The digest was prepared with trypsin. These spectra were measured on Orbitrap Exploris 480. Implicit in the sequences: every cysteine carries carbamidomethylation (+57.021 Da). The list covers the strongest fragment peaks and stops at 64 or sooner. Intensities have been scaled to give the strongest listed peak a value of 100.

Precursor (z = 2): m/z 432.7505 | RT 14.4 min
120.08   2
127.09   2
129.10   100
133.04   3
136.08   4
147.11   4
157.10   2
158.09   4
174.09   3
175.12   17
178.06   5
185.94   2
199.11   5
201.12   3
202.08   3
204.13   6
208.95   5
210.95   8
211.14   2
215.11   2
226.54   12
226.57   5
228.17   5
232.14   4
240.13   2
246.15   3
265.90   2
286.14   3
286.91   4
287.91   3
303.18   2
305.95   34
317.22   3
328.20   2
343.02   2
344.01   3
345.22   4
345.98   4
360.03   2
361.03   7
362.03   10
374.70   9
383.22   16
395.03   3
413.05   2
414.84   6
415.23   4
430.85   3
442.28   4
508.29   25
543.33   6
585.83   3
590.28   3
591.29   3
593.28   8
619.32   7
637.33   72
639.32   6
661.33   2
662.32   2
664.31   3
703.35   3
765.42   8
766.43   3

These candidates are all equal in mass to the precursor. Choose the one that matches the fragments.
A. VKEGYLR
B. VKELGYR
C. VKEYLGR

Candidate C.

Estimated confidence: 0.99
Fragment annotation:
| m/z | ion |
|---|---|
| 637.33 | y5 |
| 508.29 | y4 |
| 175.12 | y1 |
| 383.22 | y6(2+) |
| 374.70 | y6-17(2+) |
| 765.42 | y6 |
| 619.32 | y5-18 |
| 228.17 | b2 |
| 158.09 | y1-17 |
| 136.08 | Y immonium |
| 345.22 | y3 |
| 232.14 | y2 |
| 211.14 | b2-17 |
| 328.20 | y3-17 |
| 215.11 | y2-17 |